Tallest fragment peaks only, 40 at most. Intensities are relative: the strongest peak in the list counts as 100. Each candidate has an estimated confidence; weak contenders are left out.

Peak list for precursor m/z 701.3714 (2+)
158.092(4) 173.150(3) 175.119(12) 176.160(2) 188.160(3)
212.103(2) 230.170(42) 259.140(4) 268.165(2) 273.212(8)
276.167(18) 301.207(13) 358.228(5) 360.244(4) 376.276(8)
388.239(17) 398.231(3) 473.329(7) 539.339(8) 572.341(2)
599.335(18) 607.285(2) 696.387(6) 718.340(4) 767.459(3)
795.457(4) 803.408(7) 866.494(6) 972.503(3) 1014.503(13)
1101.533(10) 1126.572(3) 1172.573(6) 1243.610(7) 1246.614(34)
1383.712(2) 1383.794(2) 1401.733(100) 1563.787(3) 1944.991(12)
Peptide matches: {"[TMT6plex]-ASPNPVAMETR": 0.99}
PTMs: a TMT 6/10/11-plex tag on the N-terminus | Share of listed intensity explained: 72% | From protein: Histone deacetylase complex subunit SAP130 (SAP130, Q9H0E3) | Location: 464-474 | Measured neutral mass: 1400.728 Da | Residues whose order the peaks leave open: P3-N4, M8-E9
Annotated peaks: precursor = 1401.733, whole tag = 230.170, y2 = 276.167, b4 = 599.335, b2 = 388.239, b1 = 301.207, y9 = 1014.503, y1 = 175.119, y10 = 1101.533, a1 = 273.212, y7 = 803.408, b5 = 696.387, b7 = 866.494, a2 = 360.244, b6 = 795.457, y2-NH3 = 259.140, y1-NH3 = 158.092, a6 = 767.459, b9 = 1126.572, y5 = 607.285, int PVA = 268.165

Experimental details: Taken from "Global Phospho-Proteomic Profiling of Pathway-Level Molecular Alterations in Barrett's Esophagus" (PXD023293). Organism of origin: Homo sapiens. The sample: material: esophageal biopsy; multiplexed: Barrett's esophagus, paired adjacent normal and non-Barrett's control biopsies. The proteins had been digested by trypsin. Acquisition instrument: Q Exactive HF-X. Fragment m/z values are singly charged equivalents where a charge could be assigned, and as recorded otherwise.